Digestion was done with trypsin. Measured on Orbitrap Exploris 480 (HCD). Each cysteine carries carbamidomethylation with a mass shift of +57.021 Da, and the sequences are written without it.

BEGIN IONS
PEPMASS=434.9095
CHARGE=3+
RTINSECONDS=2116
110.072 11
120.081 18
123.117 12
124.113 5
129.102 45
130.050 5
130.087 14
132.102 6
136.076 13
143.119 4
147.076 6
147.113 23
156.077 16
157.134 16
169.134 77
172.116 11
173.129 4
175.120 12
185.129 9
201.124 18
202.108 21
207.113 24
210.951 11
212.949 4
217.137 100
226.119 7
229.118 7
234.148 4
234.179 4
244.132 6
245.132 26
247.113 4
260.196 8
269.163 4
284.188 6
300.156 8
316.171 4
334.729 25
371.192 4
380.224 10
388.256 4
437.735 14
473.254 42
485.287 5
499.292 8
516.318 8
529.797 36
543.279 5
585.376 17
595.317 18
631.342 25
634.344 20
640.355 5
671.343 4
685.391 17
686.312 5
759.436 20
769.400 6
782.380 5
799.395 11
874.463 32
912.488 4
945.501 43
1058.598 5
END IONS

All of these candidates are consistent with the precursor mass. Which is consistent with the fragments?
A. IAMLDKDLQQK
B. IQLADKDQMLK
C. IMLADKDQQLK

Option: C; peptide: IMLADKDQQLK.

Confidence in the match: almost certain, 99%
What each peak is:
y1-H2O: 129.102
y1-NH3: 130.087
y1: 147.113
internal-LA-CO: 157.134
internal-LA: 185.129
a2: 217.137
internal-DK: 244.132
b2: 245.132
y2: 260.196
internal-LAD: 300.156
y5^2: 316.171
y6^2: 380.224
y3: 388.256
y7^2: 437.735
y8^2: 473.254
y4-NH3: 499.292
y4: 516.318
y9^2: 529.797
y10^2: 595.317
y5: 631.342
y6: 759.436
b7-H2O: 769.400
y7: 874.463
y8: 945.501